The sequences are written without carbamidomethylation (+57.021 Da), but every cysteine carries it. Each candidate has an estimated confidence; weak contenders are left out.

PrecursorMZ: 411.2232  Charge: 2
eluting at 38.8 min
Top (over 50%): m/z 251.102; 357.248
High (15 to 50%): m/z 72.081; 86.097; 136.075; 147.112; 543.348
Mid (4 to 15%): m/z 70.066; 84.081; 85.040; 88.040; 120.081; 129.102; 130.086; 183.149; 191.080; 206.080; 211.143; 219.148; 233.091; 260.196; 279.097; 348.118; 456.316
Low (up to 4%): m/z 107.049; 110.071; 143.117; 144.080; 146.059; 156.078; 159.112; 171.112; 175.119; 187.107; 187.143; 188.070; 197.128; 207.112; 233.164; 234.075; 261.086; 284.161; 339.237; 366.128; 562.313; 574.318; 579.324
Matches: {"DYSVPLK": 0.99}
Modified residues: none | Molecular formula: C38H60N8O12 | Precursor error: -1.5 ppm | Cleavages seen: 5 of 6 | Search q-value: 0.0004 | Organism: Amycolatopsis mediterranei
Peak labels: 251.10 (a(2)); 357.25 (y(3)); 136.08 (immonium Y); 543.35 (y(5)); 86.10 (immonium L/I); 147.11 (y(1)); 72.08 (immonium V); 70.07 (immonium P); 211.14 (internal PL); 129.10 (y(1)-H2O); 183.15 (internal PL-CO); 84.08 (immonium K-NH3); 88.04 (a(1)); 260.20 (y(2)); 456.32 (y(4)); 279.10 (b(2)); 348.12 (b(3)-H2O); 130.09 (y(1)-NH3); 339.24 (y(3)-H2O); 284.16 (internal SVP); 159.11 (internal SV-CO); 187.11 (internal SV); 197.13 (internal VP); 261.09 (b(2)-H2O); 366.13 (b(3))

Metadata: Species of origin: Amycolatopsis mediterranei S699. Experimental condition: material: cells. Peptides were generated by digestion with trypsin. MS used: Q Exactive.